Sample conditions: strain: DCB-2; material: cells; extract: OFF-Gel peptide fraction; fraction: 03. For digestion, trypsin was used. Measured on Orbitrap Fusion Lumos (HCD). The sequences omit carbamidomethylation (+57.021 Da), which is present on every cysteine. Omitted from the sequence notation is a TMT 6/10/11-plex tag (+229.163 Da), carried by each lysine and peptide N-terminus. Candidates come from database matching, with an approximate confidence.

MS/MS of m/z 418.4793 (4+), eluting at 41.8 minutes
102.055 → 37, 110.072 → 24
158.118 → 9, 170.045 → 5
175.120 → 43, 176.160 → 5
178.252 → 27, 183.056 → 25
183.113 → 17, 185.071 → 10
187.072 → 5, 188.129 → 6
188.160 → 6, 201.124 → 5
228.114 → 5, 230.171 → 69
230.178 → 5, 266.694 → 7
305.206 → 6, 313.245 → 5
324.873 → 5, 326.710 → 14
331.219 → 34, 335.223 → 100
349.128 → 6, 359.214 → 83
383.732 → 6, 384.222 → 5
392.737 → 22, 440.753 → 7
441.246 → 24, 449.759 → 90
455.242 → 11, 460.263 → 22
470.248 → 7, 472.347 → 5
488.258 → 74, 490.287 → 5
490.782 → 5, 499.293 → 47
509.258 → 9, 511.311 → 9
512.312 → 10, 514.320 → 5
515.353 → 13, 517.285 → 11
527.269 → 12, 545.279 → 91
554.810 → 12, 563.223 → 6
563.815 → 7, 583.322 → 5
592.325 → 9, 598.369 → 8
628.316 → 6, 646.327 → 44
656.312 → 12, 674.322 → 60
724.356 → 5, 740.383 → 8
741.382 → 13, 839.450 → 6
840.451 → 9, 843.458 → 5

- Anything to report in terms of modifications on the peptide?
  Yes. Mods: deamidation on Q4.

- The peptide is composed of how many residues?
  10 residues in total.

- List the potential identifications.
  {"EEGQ(deam)VNDHKR": "99%"}

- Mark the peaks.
  175.120 y_1+, 266.694 y_2++, 335.223 y_3++, 392.737 y_4++, 449.759 y_5++, 499.293 y_6++, 563.815 y_7++, 592.325 y_8++, 359.214 b_1+, 488.258 b_2+, 545.279 b_3+, 674.322 b_4+, 515.353 y_2-NH3+, 326.710 y_3-NH3++, 383.732 y_4-H2O++, 384.222 y_4-NH3++, 440.753 y_5-H2O++, 441.246 y_5-NH3++, 490.287 y_6-H2O++, 490.782 y_6-NH3++, 554.810 y_7-H2O++, 583.322 y_8-H2O++, 470.248 b_2-H2O+, 527.269 b_3-H2O+, 656.312 b_4-H2O+, 740.383 b_9-NH3++, 331.219 a_1+, 460.263 a_2+, 517.285 a_3+, 646.327 a_4+, 187.072 internal EG, 102.055 Imm-E, 110.072 Imm-H, 230.171 tag ion